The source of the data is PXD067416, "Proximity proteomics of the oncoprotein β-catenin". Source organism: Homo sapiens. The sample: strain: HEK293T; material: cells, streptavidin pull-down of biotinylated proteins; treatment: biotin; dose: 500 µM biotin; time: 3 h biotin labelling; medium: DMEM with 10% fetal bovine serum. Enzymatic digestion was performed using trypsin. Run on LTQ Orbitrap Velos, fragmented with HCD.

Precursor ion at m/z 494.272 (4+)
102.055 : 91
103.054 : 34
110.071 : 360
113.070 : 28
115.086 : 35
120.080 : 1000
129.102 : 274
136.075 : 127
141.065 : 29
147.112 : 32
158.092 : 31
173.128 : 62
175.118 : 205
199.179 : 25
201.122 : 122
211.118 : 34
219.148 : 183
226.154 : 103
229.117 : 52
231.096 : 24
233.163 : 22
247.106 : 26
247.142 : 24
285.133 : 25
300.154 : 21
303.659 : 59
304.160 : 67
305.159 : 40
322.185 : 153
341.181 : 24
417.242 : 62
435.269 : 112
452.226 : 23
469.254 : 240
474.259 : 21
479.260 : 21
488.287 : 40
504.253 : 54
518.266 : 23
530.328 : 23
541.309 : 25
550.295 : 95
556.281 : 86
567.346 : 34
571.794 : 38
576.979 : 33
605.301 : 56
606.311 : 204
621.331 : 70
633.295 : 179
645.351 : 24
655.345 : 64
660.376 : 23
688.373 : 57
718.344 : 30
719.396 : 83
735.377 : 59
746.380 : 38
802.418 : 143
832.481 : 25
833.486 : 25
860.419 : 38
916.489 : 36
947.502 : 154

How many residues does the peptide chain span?
It has 16 residues.

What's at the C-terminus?
Arginine (R).

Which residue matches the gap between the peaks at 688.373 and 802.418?
Observed 114.045, residue mass 114.043, matched to asparagine (N).

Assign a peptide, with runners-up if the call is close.
FVDRVANPKDIIHFFR (almost certain)

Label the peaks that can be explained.
175.118 y1 +R
322.185 y2 +F
469.254 y3 +F
606.311 y4 +H
303.659 y4++
719.396 y5 +I
832.481 y6 +I
947.502 y7 +D
474.259 y7++
247.142 b2 +FV
518.266 b4 +DR
688.373 b6 +VA
802.418 b7 +N
571.794 b10++ +PKD
158.092 y1-NH3
305.159 y2-NH3
452.226 y3-NH3
219.148 a2
660.376 a6
201.122 int(DI-CO)
226.154 int(PK)
229.117 int(DI)
285.133 int(HF)
341.181 int(PKD)
479.260 int(DIIH)
567.346 int(PKDII)
110.071 H immonium
120.080 F immonium
833.486 y6 iso1
Further peaks fit a co-eluting peptide: ARFEELNADLFR/3 at m/z 494.26, with y3 435.269, b4 504.253, y4 550.295, y5 621.331, b5 633.295, y6 735.377, b6 746.380, b7 860.419